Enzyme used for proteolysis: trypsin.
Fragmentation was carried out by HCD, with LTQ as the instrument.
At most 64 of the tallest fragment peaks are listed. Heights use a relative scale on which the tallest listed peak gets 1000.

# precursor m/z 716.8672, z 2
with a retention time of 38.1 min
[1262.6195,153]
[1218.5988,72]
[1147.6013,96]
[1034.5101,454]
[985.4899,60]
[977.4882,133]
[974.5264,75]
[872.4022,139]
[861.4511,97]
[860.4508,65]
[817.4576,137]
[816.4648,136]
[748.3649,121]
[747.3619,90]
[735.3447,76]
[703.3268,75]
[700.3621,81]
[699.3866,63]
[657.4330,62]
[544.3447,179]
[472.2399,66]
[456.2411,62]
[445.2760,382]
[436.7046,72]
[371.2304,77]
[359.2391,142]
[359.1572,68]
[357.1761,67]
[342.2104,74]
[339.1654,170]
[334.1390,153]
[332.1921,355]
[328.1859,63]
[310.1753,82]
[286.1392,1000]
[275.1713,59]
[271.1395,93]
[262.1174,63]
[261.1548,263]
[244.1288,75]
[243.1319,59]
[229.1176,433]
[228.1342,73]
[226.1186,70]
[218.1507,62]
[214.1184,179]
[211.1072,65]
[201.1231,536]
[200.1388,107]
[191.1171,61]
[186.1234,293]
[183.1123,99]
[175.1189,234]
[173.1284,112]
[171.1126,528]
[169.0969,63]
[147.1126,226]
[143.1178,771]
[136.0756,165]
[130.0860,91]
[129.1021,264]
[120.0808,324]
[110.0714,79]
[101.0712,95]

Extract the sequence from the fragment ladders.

Precursor (2+) at m/z 716.8672: neutral mass 1431.720 Da.

y series, C-terminal end first, starting from the mass of water plus a proton (19.018):
y1 147.1126: +128.0948 = K
y2 261.1548: +114.0422 = N
y3 332.1921: +71.0373 = A
y4 445.2760: +113.0839 = L/I
y5 544.3447: +99.0687 = V
y6 657.4330: +113.0883 = L/I
y7 817.4576: +160.0246 = C(+57.02)
y8 977.4882: +160.0306 = C(+57.02)
y9 1034.5101: +57.0219 = G
y10 1147.6013: +113.0912 = L/I
y11 1262.6195: +115.0182 = D
Difference between MH+ and the last y ion: 170.11 = a gap (could be A + V, or G + L/I, in either order)

b ions read from the N-terminal end; the starting point is a proton (1.007):
b2 171.1126: +170.1053 = a gap (could be A + V, or G + L/I, in either order)
b3 286.1392: +115.0266 = D
b5 456.2411: +170.1019 = a gap (could be A + V, or G + L/I, in either order)

That gives {170.1053}DLGC(+57.02)C(+57.02)LVLANK; these steps do not settle the rest. Each L may be isoleucine.

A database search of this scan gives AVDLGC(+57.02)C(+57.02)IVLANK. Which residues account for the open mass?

170.1053: AV, 170.106 by calculation
The whole peptide comes to 1431.721 Da, against 1431.720 measured.

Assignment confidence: near certain
Matched peaks: 129.1021 -> y_1-H2O; 130.0860 -> y_1-NH3; 143.1178 -> a_2; 147.1126 -> y_1; 171.1126 -> b_2; 201.1231 -> int DL-CO; 229.1176 -> int DL; 244.1288 -> y_2-NH3; 261.1548 -> y_2; 286.1392 -> b_3; 328.1859 -> int VDL; 332.1921 -> y_3; 445.2760 -> y_4; 456.2411 -> b_5; 544.3447 -> y_5; 657.4330 -> y_6; 817.4576 -> y_7; 977.4882 -> y_8; 1034.5101 -> y_9; 1147.6013 -> y_10; 1262.6195 -> y_11